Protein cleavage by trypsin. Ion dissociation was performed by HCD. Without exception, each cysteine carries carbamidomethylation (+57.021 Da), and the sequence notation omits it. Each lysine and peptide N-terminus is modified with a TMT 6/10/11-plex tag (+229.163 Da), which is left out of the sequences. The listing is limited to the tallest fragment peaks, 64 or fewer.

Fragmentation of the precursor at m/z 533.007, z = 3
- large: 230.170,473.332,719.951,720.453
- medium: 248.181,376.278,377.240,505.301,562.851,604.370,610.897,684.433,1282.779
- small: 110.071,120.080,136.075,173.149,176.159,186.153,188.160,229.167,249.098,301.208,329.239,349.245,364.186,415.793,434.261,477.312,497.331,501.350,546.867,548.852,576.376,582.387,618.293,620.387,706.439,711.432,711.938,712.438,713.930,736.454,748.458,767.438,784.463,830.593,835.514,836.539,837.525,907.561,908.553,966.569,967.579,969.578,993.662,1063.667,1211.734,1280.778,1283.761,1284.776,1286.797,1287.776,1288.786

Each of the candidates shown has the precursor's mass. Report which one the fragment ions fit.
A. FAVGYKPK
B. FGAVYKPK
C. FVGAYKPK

Option B, FGAVYKPK.

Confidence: 99%
Labelled peaks: 376.28 (y1), 473.33 (y2), 830.59 (y3), 993.66 (y4), 497.33 (y4++), 546.87 (y5++), 582.39 (y6++), 610.90 (y7++), 377.24 (b1), 434.26 (b2), 505.30 (b3), 604.37 (b4), 767.44 (b5), 562.85 (b6++), 349.25 (a1), 576.38 (a4), 120.08 (Imm-F), 136.08 (Imm-Y), 230.17 (whole tag)